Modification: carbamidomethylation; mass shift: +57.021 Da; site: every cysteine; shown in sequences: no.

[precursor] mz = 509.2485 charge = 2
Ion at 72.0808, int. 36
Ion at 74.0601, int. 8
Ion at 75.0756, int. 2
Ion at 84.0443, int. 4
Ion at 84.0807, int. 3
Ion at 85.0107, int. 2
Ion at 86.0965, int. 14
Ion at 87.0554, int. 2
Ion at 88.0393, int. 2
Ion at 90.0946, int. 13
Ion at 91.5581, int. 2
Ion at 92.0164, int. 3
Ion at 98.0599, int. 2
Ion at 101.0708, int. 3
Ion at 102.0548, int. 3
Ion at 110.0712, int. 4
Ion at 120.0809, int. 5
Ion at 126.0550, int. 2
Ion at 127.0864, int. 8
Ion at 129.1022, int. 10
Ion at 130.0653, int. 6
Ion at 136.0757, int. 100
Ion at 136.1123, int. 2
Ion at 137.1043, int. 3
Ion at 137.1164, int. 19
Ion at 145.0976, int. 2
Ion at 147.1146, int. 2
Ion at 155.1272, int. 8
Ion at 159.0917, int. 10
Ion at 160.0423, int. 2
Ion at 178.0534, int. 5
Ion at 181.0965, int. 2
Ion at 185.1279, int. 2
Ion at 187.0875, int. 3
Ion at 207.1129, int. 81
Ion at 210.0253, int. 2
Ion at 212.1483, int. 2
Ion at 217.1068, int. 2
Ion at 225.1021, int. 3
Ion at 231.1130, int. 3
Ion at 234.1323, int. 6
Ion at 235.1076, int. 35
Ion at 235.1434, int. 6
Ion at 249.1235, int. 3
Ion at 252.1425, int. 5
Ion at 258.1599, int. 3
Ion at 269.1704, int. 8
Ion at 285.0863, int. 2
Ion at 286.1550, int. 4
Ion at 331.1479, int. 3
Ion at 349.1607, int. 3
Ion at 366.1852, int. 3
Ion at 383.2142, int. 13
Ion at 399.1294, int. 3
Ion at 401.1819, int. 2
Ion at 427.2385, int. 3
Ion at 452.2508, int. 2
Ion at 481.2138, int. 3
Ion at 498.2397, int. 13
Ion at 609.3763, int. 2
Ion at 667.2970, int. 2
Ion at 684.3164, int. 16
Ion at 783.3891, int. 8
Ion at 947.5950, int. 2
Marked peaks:
mz,ion
72.0808,immonium V
87.0554,immonium N
88.0393,immonium D
136.0757,immonium Y
137.1164,y1-H2O
155.1272,y1
159.0917,immonium W
207.1129,a2
235.1076,b2
252.1425,y2-NH3
258.1599,int(VW-CO)
269.1704,y2
286.1550,int(VW)
366.1852,y3-NH3
383.2142,y3
401.1819,int(VWD)
481.2138,y4-NH3
498.2397,y4
667.2970,y5-NH3
684.3164,y5
783.3891,y6
Top hit: AYVWDNNK[+8.0142] - 99%
Mods: a heavy SILAC label on K8 | Mass error: +1.7 ppm | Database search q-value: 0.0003 | Taxon: Homo sapiens | Observed mass: 1016.482 Da

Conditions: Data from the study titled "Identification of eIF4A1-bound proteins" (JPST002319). Sampled organism(s): Homo sapiens. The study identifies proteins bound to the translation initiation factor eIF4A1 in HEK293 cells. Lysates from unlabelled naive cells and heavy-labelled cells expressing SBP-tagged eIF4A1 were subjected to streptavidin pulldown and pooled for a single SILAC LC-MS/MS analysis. Conditions of this sample: strain: HEK293; material: cells; extract: streptavidin pulldown; silac mix: light naive cells vs heavy SBP-tagged eIF4A1-expressing cells. The protein sample was treated with trypsin for digestion. For these measurements the instrument was Q Exactive.